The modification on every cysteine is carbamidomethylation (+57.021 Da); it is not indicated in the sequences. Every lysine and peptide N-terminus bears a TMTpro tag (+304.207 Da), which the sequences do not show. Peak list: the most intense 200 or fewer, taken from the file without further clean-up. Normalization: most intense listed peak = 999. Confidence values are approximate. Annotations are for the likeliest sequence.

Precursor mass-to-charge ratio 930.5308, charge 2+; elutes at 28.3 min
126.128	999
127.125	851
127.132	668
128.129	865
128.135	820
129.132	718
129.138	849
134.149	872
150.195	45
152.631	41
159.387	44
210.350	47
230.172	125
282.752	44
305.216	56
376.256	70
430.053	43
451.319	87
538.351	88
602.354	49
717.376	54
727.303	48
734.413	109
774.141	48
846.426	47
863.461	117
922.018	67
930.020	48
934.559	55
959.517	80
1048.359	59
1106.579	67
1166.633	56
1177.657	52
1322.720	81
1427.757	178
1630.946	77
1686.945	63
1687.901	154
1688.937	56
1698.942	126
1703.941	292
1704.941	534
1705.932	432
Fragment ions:
| m/z | ion |
|---|---|
| 451.319 | y1 |
| 538.351 | y2 |
| 376.256 | b1 |
| 734.413 | b4 |
| 863.461 | b5 |
| 1322.720 | b9 |
| 602.354 | b3-NH3 |
| 717.376 | b4-NH3 |
| 846.426 | b5-NH3 |
| 959.517 | b6-NH3 |
| 1106.579 | b7-NH3 |
| 922.018 | prec-NH3^2 |
| 305.216 | tag ion |
| 126.128 | reporter ion |
| 127.125 | reporter ion |
| 127.132 | reporter ion |
| 128.129 | reporter ion |
| 128.135 | reporter ion |
| 129.132 | reporter ion |
| 129.138 | reporter ion |
| 134.149 | reporter ion |
Proposed peptide: ASRDEIFAQSK (99%)
Formula: C69[13C]14H136N18[15N]4O25
Calculated monoisotopic mass: 1859.0398 Da
Explained intensity: 74%
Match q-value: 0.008
Protein: Myosin-10 (Myh10, Q61879)
Taxon: Mus musculus
Precursor neutral mass: 1859.047 Da
Residues the ladder does not order: S2-D4, I6-Q9

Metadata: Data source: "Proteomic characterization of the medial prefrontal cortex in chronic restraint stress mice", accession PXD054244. Material from Mus musculus was analysed. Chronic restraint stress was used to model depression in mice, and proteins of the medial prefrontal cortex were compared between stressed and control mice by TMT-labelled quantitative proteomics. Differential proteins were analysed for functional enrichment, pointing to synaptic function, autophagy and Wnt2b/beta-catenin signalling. The sample: material: medial prefrontal cortex. Proteolysis: trypsin. For these measurements the instrument was Orbitrap Fusion Lumos.